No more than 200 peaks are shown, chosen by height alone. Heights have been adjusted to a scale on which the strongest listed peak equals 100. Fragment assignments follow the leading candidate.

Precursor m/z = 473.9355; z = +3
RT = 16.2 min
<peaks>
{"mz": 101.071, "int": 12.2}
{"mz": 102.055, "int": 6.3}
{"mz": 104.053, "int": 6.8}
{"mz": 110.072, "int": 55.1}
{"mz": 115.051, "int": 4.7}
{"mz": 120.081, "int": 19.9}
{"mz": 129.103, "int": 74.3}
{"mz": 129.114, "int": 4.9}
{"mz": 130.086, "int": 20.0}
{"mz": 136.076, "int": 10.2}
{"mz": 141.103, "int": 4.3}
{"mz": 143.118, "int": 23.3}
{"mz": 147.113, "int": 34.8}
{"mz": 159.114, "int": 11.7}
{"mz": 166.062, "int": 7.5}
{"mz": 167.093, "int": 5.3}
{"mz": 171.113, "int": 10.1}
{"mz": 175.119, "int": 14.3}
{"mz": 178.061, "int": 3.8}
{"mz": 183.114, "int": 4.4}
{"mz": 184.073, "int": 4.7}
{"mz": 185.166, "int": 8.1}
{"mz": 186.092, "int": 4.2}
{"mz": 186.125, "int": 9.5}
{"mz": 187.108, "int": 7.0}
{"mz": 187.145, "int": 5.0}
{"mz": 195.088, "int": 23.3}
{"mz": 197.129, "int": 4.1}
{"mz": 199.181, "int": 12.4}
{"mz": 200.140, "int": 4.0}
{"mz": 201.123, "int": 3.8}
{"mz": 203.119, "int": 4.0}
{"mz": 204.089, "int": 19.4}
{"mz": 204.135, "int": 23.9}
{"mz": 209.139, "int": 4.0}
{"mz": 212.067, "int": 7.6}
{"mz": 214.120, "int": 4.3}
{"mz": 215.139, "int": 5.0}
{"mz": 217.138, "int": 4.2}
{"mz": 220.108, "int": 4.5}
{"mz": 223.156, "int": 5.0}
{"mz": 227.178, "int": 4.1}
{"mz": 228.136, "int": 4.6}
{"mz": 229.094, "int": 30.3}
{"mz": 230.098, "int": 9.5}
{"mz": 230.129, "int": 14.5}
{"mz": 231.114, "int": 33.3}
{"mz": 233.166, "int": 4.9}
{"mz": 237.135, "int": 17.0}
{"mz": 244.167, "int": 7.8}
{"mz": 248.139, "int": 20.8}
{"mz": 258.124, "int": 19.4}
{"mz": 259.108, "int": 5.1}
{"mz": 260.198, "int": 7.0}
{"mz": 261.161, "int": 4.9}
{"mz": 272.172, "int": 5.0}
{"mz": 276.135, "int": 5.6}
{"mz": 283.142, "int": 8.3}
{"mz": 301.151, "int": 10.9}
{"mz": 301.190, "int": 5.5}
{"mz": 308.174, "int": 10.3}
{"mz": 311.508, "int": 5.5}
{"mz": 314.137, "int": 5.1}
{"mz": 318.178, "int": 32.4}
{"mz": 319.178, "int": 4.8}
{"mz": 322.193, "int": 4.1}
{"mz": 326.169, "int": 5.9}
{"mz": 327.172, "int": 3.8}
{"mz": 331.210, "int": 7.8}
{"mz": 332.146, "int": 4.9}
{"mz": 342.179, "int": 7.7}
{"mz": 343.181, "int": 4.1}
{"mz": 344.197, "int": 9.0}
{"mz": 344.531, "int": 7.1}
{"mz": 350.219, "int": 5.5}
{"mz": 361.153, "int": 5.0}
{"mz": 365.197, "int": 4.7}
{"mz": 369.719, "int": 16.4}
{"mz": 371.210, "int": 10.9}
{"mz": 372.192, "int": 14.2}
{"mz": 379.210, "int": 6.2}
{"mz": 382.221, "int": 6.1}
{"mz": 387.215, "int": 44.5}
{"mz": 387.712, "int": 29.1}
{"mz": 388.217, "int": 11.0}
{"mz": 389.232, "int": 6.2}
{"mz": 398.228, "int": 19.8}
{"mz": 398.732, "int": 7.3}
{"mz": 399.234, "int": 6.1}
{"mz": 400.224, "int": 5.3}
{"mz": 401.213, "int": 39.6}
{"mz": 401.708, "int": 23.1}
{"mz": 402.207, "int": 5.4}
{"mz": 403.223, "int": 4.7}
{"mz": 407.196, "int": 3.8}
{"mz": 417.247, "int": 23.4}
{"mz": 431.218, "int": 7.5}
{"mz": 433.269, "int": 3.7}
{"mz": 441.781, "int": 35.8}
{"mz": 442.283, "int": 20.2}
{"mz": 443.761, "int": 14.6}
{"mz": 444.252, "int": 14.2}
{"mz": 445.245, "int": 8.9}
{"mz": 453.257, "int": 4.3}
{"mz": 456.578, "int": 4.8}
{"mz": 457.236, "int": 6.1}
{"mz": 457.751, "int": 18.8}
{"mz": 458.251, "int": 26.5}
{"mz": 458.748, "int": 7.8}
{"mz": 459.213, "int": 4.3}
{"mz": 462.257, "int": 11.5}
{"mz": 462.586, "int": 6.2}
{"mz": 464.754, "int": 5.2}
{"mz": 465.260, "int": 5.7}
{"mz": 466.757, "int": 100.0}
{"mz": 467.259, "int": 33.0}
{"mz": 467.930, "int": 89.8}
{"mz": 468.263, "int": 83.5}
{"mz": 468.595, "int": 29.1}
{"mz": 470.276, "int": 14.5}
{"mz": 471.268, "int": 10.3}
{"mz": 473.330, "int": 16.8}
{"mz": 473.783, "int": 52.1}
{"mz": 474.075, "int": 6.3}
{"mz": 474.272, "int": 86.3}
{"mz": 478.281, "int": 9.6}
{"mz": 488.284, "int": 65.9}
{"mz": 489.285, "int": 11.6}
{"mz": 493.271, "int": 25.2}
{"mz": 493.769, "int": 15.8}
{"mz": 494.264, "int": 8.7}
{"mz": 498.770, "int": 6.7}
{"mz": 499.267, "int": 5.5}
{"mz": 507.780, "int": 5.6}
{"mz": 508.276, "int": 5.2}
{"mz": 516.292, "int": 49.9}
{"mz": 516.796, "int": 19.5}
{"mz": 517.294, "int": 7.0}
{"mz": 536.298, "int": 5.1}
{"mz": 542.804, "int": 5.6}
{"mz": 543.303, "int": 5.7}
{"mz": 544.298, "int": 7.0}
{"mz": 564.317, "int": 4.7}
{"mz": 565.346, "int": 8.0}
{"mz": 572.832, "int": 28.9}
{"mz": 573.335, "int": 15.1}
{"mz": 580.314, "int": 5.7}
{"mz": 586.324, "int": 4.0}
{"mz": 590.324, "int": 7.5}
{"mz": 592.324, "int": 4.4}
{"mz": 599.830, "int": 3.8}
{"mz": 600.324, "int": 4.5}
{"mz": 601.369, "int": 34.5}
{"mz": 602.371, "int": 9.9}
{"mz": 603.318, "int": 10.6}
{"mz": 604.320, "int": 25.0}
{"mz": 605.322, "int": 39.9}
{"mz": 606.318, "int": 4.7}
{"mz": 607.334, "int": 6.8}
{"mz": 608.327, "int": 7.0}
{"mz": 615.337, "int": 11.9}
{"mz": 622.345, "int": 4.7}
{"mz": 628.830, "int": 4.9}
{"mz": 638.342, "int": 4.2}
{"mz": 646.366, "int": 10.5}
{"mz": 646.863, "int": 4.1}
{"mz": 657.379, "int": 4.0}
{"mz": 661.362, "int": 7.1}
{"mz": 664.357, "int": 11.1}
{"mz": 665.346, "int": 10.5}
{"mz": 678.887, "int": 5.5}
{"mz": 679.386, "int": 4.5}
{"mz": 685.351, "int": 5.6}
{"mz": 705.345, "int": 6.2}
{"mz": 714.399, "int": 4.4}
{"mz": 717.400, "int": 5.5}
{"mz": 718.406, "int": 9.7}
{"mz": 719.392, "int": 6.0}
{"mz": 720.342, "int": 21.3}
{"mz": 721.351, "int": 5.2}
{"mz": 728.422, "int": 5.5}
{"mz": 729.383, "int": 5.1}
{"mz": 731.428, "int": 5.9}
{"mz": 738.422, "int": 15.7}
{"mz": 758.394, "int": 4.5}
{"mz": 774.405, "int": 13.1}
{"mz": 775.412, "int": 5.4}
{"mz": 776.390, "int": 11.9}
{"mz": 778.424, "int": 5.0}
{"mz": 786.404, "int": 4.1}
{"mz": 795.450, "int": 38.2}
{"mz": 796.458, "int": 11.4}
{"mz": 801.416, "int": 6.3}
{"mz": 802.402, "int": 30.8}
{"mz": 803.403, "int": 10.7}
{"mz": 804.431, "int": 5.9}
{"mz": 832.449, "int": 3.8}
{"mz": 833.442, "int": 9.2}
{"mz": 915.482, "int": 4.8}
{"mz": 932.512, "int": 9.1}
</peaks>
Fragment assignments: 147.113 [y1 +K], 204.135 [y2 +G], 318.178 [y3 +N], 417.247 [y4 +V], 601.369 [y6 +IA], 301.190 [y6++], 738.422 [y7 +H], 369.719 [y7++], 795.450 [y8 +G], 398.228 [y8++], 516.292 [y10++ +VH], 344.531 [y10+++], 572.832 [y11++ +I], 646.366 [y12++ +F], 276.135 [b2 +QF], 488.284 [b4 +IV], 932.512 [b8], 466.757 [b8++], 129.103 [y1-H2O], 130.086 [y1-NH3], 186.125 [y2-H2O], 187.108 [y2-NH3], 301.151 [y3-NH3], 399.234 [y4-H2O], 400.224 [y4-NH3], 778.424 [y8-NH3], 507.780 [y10-NH3++], 564.317 [y11-NH3++], 258.124 [b2-H2O], 259.108 [b2-NH3], 371.210 [b3-H2O], 372.192 [b3-NH3], 470.276 [b4-H2O], 607.334 [b5-H2O], 608.327 [b5-NH3], 664.357 [b6-H2O], 665.346 [b6-NH3], 801.416 [b7-H2O], 802.402 [b7-NH3], 401.213 [b7-H2O++], 401.708 [b7-NH3++], 915.482 [b8-NH3], 457.751 [b8-H2O++], 458.251 [b8-NH3++], 493.271 [b9-H2O++], 542.804 [b10-H2O++], 543.303 [b10-NH3++], 599.830 [b11-H2O++], 600.324 [b11-NH3++], 628.830 [b12-NH3++], 101.071 [a1], 248.139 [a2], 467.930 [prec-H2O+++], 143.118 [internal-AV-CO], 167.093 [internal-HG-CO], 171.113 [internal-AV], 195.088 [internal-HG], 209.139 [internal-VH-CO], 214.120 [internal-VN], 233.166 [internal-FI-CO], 237.135 [internal-VH], 261.161 [internal-FI], 308.174 [internal-GHI], 332.146 [internal-HGH], 342.179 [internal-AVNG], 350.219 [internal-IVH], 379.210 [internal-GHIA], 431.218 [internal-VHGH], 110.072 [H immonium], 120.081 [F immonium], 319.178 [y3 M+1], 398.732 [y8++ M+1], 402.207 [b7-NH3++ M+1], 467.259 [b8++ M+1], 468.263 [prec-H2O+++ M+1], 468.595 [prec-H2O+++ M+2], 489.285 [b4 M+1], 493.769 [b9-H2O++ M+1], 516.796 [y10++ M+1], 517.294 [y10++ M+2], 573.335 [y11++ M+1], 602.371 [y6 M+1], 646.863 [y12++ M+1], 796.458 [y8 M+1], 803.403 [b7-NH3 M+1]
Proposed peptide: QFIVHGHIAVNGK
How sure: 99%
Modifications: none; Error: +4.5 ppm; Cleavages seen: 12 of 12; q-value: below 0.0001; Source protein: Small ribosomal subunit protein uS4 (rps4, Q6LXN0); Residues: 124-136; Observed mass: 1418.785 Da

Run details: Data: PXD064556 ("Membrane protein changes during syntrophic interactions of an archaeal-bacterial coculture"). Species in the dataset: Nitratidesulfovibrio vulgaris str. Hildenborough and Methanococcus maripaludis S2. Conditions of this sample: treatment: monoculture; material: whole cells; medium: CCMA medium, anaerobic, 37 °C; time: stationary phase. Protein digestion was performed with trypsin. Run on Orbitrap Exploris 480, fragmented with HCD.